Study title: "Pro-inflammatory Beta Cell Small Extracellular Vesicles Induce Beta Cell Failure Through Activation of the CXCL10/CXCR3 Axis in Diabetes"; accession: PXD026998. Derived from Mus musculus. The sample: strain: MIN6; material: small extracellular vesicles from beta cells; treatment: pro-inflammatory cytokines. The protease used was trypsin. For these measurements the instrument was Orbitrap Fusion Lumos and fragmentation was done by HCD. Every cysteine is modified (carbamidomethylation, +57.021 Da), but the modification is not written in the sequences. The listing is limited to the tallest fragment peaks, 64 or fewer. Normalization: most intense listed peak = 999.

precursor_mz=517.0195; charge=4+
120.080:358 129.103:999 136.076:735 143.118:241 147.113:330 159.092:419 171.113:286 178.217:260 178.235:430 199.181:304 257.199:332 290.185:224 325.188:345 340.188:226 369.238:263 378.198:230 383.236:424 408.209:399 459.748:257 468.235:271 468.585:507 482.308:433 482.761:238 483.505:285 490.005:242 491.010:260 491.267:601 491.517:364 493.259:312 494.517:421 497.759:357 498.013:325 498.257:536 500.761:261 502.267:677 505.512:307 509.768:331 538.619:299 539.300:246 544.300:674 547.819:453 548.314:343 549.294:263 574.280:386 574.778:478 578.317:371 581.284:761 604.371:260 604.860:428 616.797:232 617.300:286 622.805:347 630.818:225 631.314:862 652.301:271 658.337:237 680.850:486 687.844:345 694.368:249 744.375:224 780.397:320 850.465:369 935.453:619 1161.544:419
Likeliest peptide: KKPAGPSVSELIVQAVSSSK and an iron(III) ion in place of three protons (+52.911 Da), position not fixed by the fragments
Probability correct: 40%
Measured neutral mass: 2064.049 Da
What each peak is: 129.103 is b2++ | 147.113 is y1+ | 257.199 is b2+ | 290.185 is b6++ | 325.188 is b7-NH3++ | 383.236 is b8++ | 408.209 is y4+ | 482.308 is b5+ | 574.280 is b11++ | 574.778 is b11++ isotope | 578.317 is y6+ | 630.818 is b12++ | 744.375 is b14++